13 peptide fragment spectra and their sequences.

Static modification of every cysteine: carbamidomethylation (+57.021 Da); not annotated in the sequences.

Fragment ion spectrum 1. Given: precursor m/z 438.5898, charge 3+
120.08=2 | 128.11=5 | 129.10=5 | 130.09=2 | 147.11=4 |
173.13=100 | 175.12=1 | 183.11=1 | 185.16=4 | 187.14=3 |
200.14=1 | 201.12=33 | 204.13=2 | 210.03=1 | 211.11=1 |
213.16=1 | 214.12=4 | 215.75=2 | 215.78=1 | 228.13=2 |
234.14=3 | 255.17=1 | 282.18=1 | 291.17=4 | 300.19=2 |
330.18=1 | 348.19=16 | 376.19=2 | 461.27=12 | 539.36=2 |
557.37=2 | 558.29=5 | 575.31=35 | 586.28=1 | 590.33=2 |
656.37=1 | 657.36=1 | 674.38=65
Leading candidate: VTIQDGRQLVGK
Est. probability: 0.90
Bond coverage: 3 of 11
From protein: Small nuclear ribonucleoprotein-associated protein (LOC106865937, A0A0Q3S6F6)
Ions assigned: y1 = 147.11; y2 = 204.13; b2 = 201.12; y1-H2O = 129.10; y1-NH3 = 130.09; b2-H2O = 183.11; b11-H2O^2 = 575.31; a2 = 173.13; int LV-CO = 185.16; int LV = 213.16

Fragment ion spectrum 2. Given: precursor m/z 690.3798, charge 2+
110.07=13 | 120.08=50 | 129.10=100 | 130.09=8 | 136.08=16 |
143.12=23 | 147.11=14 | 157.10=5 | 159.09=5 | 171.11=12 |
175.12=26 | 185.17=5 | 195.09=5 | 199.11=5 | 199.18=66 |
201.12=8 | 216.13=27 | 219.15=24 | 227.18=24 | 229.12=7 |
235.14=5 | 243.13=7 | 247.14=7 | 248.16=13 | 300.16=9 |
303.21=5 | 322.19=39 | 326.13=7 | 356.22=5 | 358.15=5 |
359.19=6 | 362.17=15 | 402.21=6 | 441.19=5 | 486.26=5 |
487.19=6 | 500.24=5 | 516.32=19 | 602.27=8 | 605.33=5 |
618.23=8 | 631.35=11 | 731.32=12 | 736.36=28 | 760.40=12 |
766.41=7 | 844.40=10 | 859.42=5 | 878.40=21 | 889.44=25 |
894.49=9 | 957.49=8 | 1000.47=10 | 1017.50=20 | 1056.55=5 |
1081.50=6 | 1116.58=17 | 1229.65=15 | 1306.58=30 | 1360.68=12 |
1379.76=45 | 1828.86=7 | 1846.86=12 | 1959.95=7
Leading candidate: GIDSLKNYLQTK
Est. probability: 0.90
Bond coverage: 4 of 11
From protein: Aldehyde dehydrogenase domain-containing protein (LOC100833155, I1GZ41)
Ions assigned: y1 = 147.11; y2 = 248.16; y6 = 766.41; y10^2 = 605.33; b2 = 171.11; y1-H2O = 129.10; y1-NH3 = 130.09; y3-NH3 = 359.19; a2 = 143.12; precursor = 1379.76; imm. Y = 136.08

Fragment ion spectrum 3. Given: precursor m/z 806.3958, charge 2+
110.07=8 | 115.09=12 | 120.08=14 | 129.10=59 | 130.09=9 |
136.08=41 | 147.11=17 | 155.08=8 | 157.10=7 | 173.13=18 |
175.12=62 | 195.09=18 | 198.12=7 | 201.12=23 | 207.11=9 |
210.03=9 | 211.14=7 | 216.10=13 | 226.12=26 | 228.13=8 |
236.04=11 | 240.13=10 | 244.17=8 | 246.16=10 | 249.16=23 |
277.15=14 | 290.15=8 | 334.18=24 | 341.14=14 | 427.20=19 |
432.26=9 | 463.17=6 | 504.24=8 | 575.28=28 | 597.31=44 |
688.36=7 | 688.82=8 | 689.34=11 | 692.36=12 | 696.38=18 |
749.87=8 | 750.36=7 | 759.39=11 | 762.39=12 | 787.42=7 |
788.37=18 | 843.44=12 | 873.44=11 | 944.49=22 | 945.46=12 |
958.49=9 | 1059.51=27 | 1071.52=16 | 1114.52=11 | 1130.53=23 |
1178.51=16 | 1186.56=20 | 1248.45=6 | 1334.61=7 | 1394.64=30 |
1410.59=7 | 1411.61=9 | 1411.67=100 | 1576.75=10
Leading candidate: ISPQDNNFVGLHDR
Est. probability: 0.99
Bond coverage: 8 of 13
From protein: K Homology domain-containing protein (LOC100842554, I1IE46)
Ions assigned: y1 = 175.12; y2 = 290.15; y3 = 427.20; y5 = 597.31; y6 = 696.38; y7 = 843.44; y10 = 1186.56; y12 = 1411.67; b2 = 201.12; y12-NH3 = 1394.64; a2 = 173.13; int PQD = 341.14; imm. H = 110.07; imm. F = 120.08

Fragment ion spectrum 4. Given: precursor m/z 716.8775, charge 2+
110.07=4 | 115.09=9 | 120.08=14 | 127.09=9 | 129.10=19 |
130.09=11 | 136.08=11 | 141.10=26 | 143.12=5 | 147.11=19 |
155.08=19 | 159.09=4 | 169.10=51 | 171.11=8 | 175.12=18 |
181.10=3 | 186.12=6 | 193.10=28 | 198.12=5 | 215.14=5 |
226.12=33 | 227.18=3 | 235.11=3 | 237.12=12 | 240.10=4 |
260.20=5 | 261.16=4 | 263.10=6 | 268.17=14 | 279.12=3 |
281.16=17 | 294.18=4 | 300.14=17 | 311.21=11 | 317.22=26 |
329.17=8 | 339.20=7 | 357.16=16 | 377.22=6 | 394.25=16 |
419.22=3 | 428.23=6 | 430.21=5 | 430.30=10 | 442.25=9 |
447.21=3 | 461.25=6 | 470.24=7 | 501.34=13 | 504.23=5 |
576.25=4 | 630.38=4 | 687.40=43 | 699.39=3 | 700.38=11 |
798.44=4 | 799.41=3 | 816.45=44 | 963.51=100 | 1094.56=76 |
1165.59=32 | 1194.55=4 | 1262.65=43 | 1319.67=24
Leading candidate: IGPAMFEGEALGLK
Est. probability: 0.99
Bond coverage: 13 of 13
From protein: Protein-ribulosamine 3-kinase, chloroplastic (LOC100846855, A0A0Q3HMB5)
Ions assigned: y1 = 147.11; y2 = 260.20; y3 = 317.22; y4 = 430.30; y5 = 501.34; y6 = 630.38; y7 = 687.40; y8 = 816.45; y9 = 963.51; y10 = 1094.56; y11 = 1165.59; y12 = 1262.65; y13 = 1319.67; b2 = 171.11; b3 = 268.17; b4 = 339.20; b5 = 470.24; y1-H2O = 129.10; y1-NH3 = 130.09; y8-H2O = 798.44; a2 = 143.12; a4 = 311.21; a5 = 442.25; int GP-CO = 127.09; int PA-CO = 141.10; int GP = 155.08; int PA = 169.10; int GPA = 226.12; int MF = 279.12; int PAM = 300.14; int GPAM = 357.16; int PAMFE = 576.25; imm. F = 120.08

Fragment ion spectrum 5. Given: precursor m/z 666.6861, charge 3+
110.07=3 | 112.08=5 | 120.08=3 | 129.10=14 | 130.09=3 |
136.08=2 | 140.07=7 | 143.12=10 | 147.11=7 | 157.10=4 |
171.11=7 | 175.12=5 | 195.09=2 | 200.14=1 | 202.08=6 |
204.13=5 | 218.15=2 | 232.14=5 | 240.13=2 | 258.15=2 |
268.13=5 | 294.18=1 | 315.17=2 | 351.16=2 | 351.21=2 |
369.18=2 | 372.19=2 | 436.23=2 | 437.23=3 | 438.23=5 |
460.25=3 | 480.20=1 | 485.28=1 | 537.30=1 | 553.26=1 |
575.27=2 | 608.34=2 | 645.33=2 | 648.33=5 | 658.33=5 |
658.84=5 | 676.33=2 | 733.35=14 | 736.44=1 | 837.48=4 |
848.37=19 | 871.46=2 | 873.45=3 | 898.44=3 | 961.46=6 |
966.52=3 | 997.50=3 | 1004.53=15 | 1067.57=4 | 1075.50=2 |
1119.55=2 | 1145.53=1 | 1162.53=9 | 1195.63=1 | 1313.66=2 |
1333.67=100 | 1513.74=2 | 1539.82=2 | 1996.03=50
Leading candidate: IIRDDNGNVKLDCPAIGK
Est. probability: 0.90
Bond coverage: 7 of 17
From protein: Uncharacterized protein (LOC100825296, I1HKJ4)
Ions assigned: y1 = 147.11; y2 = 204.13; y6 = 645.33; y8 = 873.45; b8 = 898.44; b9 = 997.50; b13 = 1513.74; y1-H2O = 129.10; y1-NH3 = 130.09

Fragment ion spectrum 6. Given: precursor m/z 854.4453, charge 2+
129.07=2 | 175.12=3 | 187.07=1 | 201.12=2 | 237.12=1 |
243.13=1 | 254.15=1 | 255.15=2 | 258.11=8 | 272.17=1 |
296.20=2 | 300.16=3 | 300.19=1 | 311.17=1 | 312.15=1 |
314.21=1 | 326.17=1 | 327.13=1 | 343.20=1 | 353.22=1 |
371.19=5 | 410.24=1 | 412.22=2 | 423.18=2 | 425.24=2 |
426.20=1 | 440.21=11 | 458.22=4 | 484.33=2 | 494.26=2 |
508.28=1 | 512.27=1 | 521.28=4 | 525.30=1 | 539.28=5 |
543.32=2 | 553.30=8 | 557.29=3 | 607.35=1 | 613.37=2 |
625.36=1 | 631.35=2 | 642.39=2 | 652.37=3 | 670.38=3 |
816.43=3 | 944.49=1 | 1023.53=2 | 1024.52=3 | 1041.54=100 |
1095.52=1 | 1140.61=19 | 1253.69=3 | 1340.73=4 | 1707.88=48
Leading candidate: INTYANFRDEVLPR
Est. probability: 0.90
Bond coverage: 4 of 13
Ions assigned: y1 = 175.12; y2 = 272.17; y4 = 484.33; y5 = 613.37; b9 = 1095.52; y2-NH3 = 255.15; b3-H2O = 311.17; b3-NH3 = 312.15; precursor = 1707.88

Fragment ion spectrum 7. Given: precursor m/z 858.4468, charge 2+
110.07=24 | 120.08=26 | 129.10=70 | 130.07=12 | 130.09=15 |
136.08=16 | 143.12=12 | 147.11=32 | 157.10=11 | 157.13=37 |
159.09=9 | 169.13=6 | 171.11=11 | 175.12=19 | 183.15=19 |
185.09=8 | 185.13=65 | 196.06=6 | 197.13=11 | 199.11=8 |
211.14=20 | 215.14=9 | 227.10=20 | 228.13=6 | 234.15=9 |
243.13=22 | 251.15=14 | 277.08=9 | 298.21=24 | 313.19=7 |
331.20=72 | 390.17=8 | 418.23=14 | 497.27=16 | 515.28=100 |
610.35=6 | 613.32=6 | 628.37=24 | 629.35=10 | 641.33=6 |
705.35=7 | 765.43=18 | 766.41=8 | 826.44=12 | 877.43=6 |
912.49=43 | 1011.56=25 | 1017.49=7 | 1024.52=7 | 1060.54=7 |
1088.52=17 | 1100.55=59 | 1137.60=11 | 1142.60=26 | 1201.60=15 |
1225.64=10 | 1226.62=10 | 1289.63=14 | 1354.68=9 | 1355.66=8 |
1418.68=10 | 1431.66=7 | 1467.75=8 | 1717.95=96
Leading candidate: ALLEM(+15.99)MVFHLPSPSK
Est. probability: 0.95
Bond coverage: 13 of 14
Ions assigned: y1 = 147.11; y2 = 234.15; y3 = 331.20; y4 = 418.23; y5 = 515.28; y6 = 628.37; y7 = 765.43; y8 = 912.49; y9 = 1011.56; y10 = 1142.60; y11 = 1289.63; y12 = 1418.68; b2 = 185.13; b3 = 298.21; b9 = 1088.52; b10 = 1201.60; y1-H2O = 129.10; y1-NH3 = 130.09; y3-H2O = 313.19; y5-H2O = 497.27; y6-H2O = 610.35; y11-CH4SO = 1225.64; y12-CH4SO = 1354.68; b6-CH4SO = 641.33; a2 = 157.13; precursor-CH4SO^2 = 826.44; int PS-CO = 157.10; int LP-CO = 183.15; int PS = 185.09; int LP = 211.14; int LE-CO = 215.14; int LE = 243.13; int HL = 251.15; int EM(+15.99) = 277.08; int LEM(+15.99) = 390.17; imm. H = 110.07; imm. F = 120.08

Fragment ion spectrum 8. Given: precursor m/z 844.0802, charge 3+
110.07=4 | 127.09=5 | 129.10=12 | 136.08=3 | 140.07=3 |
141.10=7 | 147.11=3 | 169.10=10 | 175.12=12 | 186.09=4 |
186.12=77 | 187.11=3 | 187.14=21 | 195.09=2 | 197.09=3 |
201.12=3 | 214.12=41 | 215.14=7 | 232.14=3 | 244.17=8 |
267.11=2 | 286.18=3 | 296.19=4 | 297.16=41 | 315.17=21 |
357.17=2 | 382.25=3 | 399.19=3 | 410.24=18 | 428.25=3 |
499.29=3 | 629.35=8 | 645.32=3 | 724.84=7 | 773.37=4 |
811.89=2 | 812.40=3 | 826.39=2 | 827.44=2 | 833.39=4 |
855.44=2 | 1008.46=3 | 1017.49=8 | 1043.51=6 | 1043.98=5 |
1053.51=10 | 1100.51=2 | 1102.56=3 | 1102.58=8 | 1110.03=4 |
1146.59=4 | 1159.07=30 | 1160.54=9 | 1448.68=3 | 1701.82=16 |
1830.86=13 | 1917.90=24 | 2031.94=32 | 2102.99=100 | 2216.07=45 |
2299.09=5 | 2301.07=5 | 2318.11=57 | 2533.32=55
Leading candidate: NVTIANSEGVQEADRTSEGFHIR
Est. probability: 0.99
Bond coverage: 11 of 22
From protein: Glucose-1-phosphate adenylyltransferase (LOC100839765, I1GNL6)
Ions assigned: y1 = 175.12; y5 = 629.35; y9 = 1102.58; y13^2 = 773.37; y15 = 1701.82; y16 = 1830.86; y17 = 1917.90; y18 = 2031.94; y19 = 2102.99; y20 = 2216.07; y21^2 = 1159.07; b2 = 214.12; b3 = 315.17; b4 = 428.25; b5 = 499.29; y21-H2O = 2299.09; b2-NH3 = 197.09; b3-H2O = 297.16; b4-H2O = 410.24; a2 = 186.12; int AN = 186.09; int TI-CO = 187.14; int VT = 201.12; int TI = 215.14; int TIA = 286.18; int VQE = 357.17; imm. H = 110.07

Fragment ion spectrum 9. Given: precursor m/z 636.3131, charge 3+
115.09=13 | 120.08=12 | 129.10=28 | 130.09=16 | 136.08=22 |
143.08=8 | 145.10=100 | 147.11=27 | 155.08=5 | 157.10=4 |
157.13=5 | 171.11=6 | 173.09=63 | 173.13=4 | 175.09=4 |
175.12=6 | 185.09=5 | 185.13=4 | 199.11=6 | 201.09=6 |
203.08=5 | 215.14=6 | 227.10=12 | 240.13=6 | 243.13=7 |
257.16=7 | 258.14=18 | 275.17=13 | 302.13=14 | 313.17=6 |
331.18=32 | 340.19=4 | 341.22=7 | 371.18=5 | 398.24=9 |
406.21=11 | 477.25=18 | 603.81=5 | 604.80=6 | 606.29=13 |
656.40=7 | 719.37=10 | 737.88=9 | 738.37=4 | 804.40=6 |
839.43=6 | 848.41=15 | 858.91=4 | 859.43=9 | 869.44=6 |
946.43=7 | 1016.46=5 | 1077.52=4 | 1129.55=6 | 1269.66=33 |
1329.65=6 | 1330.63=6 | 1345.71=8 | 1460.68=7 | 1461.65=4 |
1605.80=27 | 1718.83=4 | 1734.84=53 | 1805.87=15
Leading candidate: TAEMEDRLIELEAMQK
Est. probability: 0.99
Bond coverage: 13 of 15
From protein: Uncharacterized protein (LOC100822708, I1IVX7)
Ions assigned: y1 = 147.11; y2 = 275.17; y3 = 406.21; y4 = 477.25; y5 = 606.29; y6 = 719.37; y7 = 848.41; y11 = 1345.71; y12^2 = 737.88; y13 = 1605.80; y14 = 1734.84; y15 = 1805.87; b2 = 173.09; b3 = 302.13; b8 = 946.43; y1-H2O = 129.10; y1-NH3 = 130.09; y2-H2O = 257.16; y2-NH3 = 258.14; y14-H2O^2 = 858.91; b2-H2O = 155.08; a2 = 145.10; int AE = 201.09; int AM = 203.08; int IE-CO = 215.14; int IE = 243.13

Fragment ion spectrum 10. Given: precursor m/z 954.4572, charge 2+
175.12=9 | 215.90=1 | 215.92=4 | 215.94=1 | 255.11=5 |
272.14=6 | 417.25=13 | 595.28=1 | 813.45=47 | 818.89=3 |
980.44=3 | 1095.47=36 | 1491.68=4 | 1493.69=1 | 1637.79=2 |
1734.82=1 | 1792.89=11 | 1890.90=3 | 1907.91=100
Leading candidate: DRPPEQEQDPALDIER
Est. probability: 0.90
Bond coverage: 7 of 15
From protein: Translation initiation factor IF-3 (LOC100826551, I1IDE7)
Ions assigned: y1 = 175.12; y3 = 417.25; y7 = 813.45; y14^2 = 818.89; y15 = 1792.89; b2 = 272.14; b5 = 595.28; b8 = 980.44; b9 = 1095.47; b13 = 1491.68; b2-NH3 = 255.11; precursor = 1907.91

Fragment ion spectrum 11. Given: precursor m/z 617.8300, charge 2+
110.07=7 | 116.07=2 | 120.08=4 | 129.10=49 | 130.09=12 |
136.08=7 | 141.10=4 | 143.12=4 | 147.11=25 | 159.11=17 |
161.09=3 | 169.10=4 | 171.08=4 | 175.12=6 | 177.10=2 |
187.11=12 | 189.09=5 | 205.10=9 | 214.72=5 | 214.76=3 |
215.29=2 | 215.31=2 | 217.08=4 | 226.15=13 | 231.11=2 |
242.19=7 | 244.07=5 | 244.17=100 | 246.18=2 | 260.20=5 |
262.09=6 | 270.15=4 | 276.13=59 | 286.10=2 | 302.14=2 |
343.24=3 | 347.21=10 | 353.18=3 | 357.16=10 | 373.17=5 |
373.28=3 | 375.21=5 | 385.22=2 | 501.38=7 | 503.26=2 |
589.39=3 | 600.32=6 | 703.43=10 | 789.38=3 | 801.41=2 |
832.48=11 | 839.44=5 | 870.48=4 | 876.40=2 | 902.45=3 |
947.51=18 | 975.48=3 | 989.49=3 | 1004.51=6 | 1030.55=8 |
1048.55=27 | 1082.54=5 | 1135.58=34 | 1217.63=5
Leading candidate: VSTDESDKLLK
Est. probability: 0.99
Bond coverage: 9 of 10
From protein: Clp R domain-containing protein (LOC100825356, I1ITH3)
Ions assigned: y1 = 147.11; y2 = 260.20; y3 = 373.28; y4 = 501.38; y6 = 703.43; y7 = 832.48; y8 = 947.51; y9 = 1048.55; y10 = 1135.58; b2 = 187.11; b9 = 975.48; y1-H2O = 129.10; y1-NH3 = 130.09; y2-H2O = 242.19; y9-H2O = 1030.55; b2-H2O = 169.10; b3-H2O = 270.15; a2 = 159.11

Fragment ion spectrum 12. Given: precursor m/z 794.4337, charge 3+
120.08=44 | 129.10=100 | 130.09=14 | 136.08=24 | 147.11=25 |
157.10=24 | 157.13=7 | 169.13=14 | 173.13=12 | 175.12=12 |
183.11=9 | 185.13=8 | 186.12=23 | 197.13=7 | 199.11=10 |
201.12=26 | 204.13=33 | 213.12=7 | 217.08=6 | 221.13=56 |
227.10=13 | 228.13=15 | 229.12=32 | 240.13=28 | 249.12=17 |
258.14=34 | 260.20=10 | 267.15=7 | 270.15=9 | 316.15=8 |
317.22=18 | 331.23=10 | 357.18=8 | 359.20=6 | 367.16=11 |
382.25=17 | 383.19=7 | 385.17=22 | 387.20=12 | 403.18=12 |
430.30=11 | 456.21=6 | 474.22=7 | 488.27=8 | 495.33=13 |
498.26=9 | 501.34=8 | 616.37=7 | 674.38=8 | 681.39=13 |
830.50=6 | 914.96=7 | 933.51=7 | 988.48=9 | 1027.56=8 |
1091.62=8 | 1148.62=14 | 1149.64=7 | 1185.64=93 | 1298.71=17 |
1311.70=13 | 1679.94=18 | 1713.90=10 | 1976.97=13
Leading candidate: LDSSIADPVGKLPEETLDAVALK
Est. probability: 0.99
Bond coverage: 14 of 22
From protein: L-ascorbate peroxidase (LOC100828614, I1I8K4)
Ions assigned: y1 = 147.11; y2 = 260.20; y3 = 331.23; y4 = 430.30; y5 = 501.34; y6 = 616.37; y8 = 830.50; y11 = 1185.64; y12 = 1298.71; y16 = 1679.94; y18^2 = 933.51; b2 = 229.12; b3 = 316.15; b4 = 403.18; y1-H2O = 129.10; y1-NH3 = 130.09; b4-H2O = 385.17; b5-H2O = 498.26; a2 = 201.12; int DAVA = 357.18; int PVGK = 382.25; int ADPV = 383.19; int PVGKL = 495.33

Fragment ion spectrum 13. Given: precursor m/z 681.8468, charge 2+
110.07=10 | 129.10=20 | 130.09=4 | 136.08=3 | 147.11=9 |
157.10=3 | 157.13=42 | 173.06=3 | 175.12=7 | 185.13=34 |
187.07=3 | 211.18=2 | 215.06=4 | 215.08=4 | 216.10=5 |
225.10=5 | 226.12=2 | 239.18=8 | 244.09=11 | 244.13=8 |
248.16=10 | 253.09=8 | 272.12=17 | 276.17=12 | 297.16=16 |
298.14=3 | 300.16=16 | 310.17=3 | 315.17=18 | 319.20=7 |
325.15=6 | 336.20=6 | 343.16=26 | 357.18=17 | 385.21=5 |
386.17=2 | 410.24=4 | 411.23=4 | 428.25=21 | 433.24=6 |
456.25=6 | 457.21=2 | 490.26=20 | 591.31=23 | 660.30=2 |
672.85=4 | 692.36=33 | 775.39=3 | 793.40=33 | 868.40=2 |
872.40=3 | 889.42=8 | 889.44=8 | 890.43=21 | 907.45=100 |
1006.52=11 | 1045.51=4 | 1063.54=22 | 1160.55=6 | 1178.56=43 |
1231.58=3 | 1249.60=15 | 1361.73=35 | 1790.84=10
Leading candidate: IADGVNTTTGNATK
Est. probability: 0.99
Bond coverage: 13 of 13
From protein: Uncharacterized protein (LOC100832450, I1HBX6)
Ions assigned: y1 = 147.11; y2 = 248.16; y3 = 319.20; y4 = 433.24; y5 = 490.26; y6 = 591.31; y7 = 692.36; y8 = 793.40; y9 = 907.45; y10 = 1006.52; y11 = 1063.54; y12 = 1178.56; y13 = 1249.60; b2 = 185.13; b3 = 300.16; b4 = 357.18; b5 = 456.25; y1-H2O = 129.10; y1-NH3 = 130.09; y8-H2O = 775.39; y9-H2O = 889.44; y9-NH3 = 890.43; y12-H2O = 1160.55; a2 = 157.13; a5 = 428.25; precursor-H2O^2 = 672.85; int GV = 157.10; int DG = 173.06; int AD = 187.07; int NT = 216.10; int ADG = 244.09; int DGV = 272.12; int VNT-H2O = 297.16; int VNT = 315.17; int ADGV = 343.16; int DGVN = 386.17

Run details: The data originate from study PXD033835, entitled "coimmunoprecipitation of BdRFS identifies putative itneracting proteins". The sample is from Brachypodium distachyon. Cleavage enzyme: trypsin. The mass spectrometer was Q Exactive HF. Fragment m/z values are singly charged equivalents where a charge could be assigned, and as recorded otherwise.